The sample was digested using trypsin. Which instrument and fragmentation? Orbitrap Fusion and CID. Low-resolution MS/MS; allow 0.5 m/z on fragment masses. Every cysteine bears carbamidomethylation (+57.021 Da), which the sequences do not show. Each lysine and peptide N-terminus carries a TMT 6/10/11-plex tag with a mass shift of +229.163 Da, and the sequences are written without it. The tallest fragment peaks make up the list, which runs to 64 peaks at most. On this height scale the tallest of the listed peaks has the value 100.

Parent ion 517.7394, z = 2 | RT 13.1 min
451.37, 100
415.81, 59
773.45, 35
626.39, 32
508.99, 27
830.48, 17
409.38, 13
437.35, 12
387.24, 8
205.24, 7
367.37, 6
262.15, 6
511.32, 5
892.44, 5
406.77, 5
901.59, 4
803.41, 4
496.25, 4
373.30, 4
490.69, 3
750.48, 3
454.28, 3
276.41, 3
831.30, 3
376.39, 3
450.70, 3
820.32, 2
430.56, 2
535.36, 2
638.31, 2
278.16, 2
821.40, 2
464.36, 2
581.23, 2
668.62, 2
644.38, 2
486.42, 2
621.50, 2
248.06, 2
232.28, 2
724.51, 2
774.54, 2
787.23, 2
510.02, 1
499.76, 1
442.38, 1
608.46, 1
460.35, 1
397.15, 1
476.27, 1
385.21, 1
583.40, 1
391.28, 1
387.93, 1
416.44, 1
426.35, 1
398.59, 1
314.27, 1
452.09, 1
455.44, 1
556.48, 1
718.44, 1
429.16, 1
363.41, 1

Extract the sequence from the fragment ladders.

Precursor (2+) at m/z 517.7394: neutral mass 1033.464 Da.

y-ion series, C-terminus onward, starting at 19.018 (water plus a proton):
y 205.24: +186.22 = a gap that fits W, or A + D, or E + G, or S + V (order open)
y 262.15: +56.91 = G
y 409.38: +147.23 = F
y 581.23: +171.85 = a gap that fits A + T, or D + G (order open)
Difference between MH+ and the last y ion: 453.24 = a gap that fits H + S, after taking off the terminal +229.16 (order open)

b ladder as read from the N-terminus, with a proton (1.007) as the base:
b1 367.37: +366.36 = H with the terminal +229.16
b2 454.28: +86.91 = S
b3 511.32: +57.04 = G
b4 626.39: +115.07 = D
b5 773.45: +147.06 = F
b6 830.48: +57.03 = G
b7 901.59: +71.11 = A
Last b ion to whole peptide (MH+, less water): 114.87 = D

Match = HSGDFGAD, mass (calc.) = 1033.467 Da.

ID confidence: 0.99
Interpreted peaks: {"y2": 205.24, "y3": 262.15, "b1": 367.37, "y4": 409.38, "b6²⁺": 415.81, "b2-NH3": 437.35, "b7²⁺": 451.37, "b2": 454.28, "b2 13C": 455.44, "prec-H2O²⁺": 508.99, "b3": 511.32, "y6": 581.23, "b4": 626.39, "b5": 773.45, "b5 13C": 774.54, "b6": 830.48, "b6 13C": 831.30, "b7": 901.59}